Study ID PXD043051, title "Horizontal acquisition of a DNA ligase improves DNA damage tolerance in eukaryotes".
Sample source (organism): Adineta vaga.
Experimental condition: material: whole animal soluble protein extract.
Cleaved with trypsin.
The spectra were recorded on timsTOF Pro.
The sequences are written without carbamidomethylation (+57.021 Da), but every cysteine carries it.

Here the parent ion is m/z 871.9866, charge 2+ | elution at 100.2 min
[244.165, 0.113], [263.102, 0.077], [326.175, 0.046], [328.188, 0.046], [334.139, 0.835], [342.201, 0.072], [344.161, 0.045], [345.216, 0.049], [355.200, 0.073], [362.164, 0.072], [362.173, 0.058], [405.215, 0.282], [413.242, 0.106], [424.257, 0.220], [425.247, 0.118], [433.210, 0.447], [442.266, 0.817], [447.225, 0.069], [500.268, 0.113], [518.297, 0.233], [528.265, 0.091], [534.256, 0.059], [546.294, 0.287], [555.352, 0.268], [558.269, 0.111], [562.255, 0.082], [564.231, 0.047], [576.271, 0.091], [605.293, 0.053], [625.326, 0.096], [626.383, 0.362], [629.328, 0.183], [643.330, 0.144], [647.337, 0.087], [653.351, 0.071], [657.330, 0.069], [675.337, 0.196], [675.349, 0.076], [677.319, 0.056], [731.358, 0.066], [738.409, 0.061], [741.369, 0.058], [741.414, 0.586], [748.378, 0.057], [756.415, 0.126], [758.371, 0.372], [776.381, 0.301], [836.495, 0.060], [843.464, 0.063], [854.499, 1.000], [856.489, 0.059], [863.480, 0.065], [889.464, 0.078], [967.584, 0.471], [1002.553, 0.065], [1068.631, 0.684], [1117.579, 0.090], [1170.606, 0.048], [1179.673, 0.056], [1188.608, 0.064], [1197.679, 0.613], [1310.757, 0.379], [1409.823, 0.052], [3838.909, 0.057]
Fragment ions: 244.165 y2 +PK, 345.216 y3 +T, 442.266 y4 +P, 555.352 y5 +I, 626.383 y6 +A, 741.414 y7 +D, 854.499 y8 +L, 967.584 y9 +I, 1068.631 y10 +T, 1197.679 y11 +E, 1310.757 y12 +L, 1409.823 y13 +V, 334.139 b3 +AFD, 433.210 b4 +V, 546.294 b5 +L, 675.337 b6 +E, 776.381 b7 +T, 889.464 b8 +I, 1002.553 b9 +L, 1117.579 b10 +D, 1188.608 b11 +A, 328.188 y3-NH3, 424.257 y4-H2O, 836.495 y8-H2O, 1179.673 y11-H2O, 657.330 b6-H2O, 758.371 b7-H2O, 1170.606 b11-H2O, 405.215 a4, 518.297 a5, 647.337 a6, 863.480 precursor-NH3^2+, 263.102 internal FD, 342.201 internal VLE, 362.173 internal FDV, 413.242 internal ILDA
Hits:
#1 AFDVLETILDAIPTPK - 99%
Mods: none
Precursor mass error: +4.8 ppm
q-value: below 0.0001
Order not shown by the fragments: A1-D3, P15-K16